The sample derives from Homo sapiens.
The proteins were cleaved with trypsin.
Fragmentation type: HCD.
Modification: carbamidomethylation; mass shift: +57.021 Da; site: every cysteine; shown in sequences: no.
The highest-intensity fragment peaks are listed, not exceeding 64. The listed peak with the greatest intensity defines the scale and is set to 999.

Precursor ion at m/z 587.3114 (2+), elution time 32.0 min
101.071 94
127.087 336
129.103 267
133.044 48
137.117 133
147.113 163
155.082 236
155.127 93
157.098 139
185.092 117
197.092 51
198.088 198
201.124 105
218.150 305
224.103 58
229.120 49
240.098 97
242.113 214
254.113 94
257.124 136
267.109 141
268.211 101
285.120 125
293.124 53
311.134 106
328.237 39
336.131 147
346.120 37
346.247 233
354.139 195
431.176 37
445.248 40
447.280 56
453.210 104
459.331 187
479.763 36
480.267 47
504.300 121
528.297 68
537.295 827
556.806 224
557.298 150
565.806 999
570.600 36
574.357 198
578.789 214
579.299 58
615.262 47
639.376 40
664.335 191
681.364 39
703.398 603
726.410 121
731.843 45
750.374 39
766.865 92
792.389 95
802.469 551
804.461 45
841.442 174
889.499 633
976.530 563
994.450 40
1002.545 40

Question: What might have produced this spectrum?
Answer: (+43.01)-GPSSVEDIKAK
Reliability: secure

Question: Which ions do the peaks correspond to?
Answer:
ion	m/z
y1-H2O	129.103
y1	147.113
int(PS-CO)	157.098
int(PS)	185.092
b2	198.088
y2-NH3	201.124
y2	218.150
int(VE)	229.120
a3	257.124
b3-H2O	267.109
b3	285.120
y3-H2O	328.237
y3	346.247
b4-H2O	354.139
int(SVED)	431.176
y8++	445.248
b5-H2O	453.210
y4	459.331
y9-H2O++	479.763
y10++	537.295
y5	574.357
int(PSSVED)	615.262
y6	703.398
y7	802.469
y8	889.499
y9	976.530

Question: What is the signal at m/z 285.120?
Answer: Peak m/z 285.120 -> b3: the first 3 residues (GPS), charge 1+.

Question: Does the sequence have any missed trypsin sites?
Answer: 1: after K9.

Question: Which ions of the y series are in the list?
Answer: y1, y2, y3, y4, y5, y6, y7, y8, y9 and y10.